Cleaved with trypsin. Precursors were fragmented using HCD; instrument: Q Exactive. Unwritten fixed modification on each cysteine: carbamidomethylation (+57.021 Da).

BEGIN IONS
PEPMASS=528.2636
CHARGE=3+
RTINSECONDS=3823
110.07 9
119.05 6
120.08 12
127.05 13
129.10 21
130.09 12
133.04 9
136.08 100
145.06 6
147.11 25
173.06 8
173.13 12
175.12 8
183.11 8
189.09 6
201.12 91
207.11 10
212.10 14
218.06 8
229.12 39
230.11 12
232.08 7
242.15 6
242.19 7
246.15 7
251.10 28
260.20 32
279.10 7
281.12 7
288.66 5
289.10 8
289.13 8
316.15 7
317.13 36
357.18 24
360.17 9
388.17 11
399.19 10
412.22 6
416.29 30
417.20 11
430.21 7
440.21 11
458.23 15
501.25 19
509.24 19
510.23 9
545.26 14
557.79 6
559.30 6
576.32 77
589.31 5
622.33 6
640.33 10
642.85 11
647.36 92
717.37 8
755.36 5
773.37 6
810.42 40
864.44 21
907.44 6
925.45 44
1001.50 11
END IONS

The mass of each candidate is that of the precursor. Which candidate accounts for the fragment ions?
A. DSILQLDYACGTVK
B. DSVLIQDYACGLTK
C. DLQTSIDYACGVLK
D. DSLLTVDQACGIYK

C: DLQTSIDYACGVLK. The number of matched b and y ions is 2 for A, 1 for B, 13 for C and 2 for D.

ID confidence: 99%
Assigned peaks:
  129.10 y1-H2O
  130.09 y1-NH3
  133.04 C(cam) immonium
  136.08 Y immonium
  147.11 y1
  189.09 internal TS
  201.12 a2
  212.10 internal QT-H2O
  218.06 internal CG
  229.12 b2
  230.11 internal QT
  232.08 internal AC
  242.15 internal LQ
  242.19 y2-H2O
  251.10 internal DY-CO
  260.20 y2
  279.10 internal DY
  288.66 y5++
  289.10 internal ACG
  316.15 internal SID
  317.13 internal CGV
  357.18 b3
  388.17 internal ACGV
  416.29 y4
  417.20 internal TSID
  430.21 internal CGVL
  440.21 b4-H2O
  458.23 b4
  545.26 b5
  559.30 y5-NH3
  576.32 y5
  640.33 b6-H2O
  647.36 y6
  755.36 b7-H2O
  773.37 b7
  810.42 y7
  907.44 y8-H2O
  925.45 y8